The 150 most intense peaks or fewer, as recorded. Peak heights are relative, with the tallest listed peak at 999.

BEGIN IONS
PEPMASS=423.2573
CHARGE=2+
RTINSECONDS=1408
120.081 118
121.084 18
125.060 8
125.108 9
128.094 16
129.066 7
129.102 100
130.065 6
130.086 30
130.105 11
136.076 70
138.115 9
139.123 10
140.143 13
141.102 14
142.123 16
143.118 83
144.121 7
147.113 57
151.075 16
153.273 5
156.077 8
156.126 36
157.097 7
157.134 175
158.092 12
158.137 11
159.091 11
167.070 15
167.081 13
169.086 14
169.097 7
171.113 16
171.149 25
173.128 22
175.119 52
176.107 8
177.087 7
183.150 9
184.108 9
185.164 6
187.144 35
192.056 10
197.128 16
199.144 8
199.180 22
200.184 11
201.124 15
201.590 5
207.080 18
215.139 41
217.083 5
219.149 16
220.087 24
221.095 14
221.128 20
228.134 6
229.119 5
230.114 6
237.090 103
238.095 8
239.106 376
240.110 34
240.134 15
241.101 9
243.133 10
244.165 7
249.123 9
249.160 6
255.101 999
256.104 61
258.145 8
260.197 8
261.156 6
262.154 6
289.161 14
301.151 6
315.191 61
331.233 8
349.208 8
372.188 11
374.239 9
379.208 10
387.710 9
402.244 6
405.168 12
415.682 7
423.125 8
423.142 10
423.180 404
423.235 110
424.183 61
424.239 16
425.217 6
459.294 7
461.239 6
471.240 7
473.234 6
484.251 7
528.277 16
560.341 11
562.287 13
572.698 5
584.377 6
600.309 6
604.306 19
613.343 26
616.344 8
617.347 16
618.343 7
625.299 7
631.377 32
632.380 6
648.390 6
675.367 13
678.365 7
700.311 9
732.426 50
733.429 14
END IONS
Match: ITATQALK
Certainty: very likely
Theoretical neutral mass: 844.5018 Da
Intensity explained: 10%
Backbone bonds with an ion: 7 of 7
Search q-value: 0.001
Organism: Homo sapiens
Precursor neutral mass: 844.500 Da
Order not shown by the fragments: none
Assigned peaks:
147.113: y(1)
260.197: y(2)
331.233: y(3)
459.294: y(4)
560.341: y(5)
631.377: y(6)
732.426: y(7)
215.139: b(2)
129.102: y(1)-H2O
130.086: y(1)-NH3
197.128: b(2)-H2O
187.144: a(2)
130.105: y(1)-H2O M+1
632.380: y(6) M+1
733.429: y(7) M+1

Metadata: Derived from Homo sapiens. The sample: strain: SMS-CTR; material: rhabdomyosarcoma cell line; genotype: HRAS Q61K mutant; extract: multiplexed kinase inhibitor bead enrichment. The protease here was trypsin. Mass spectrometer: Q Exactive HF. Fragmentation method: HCD.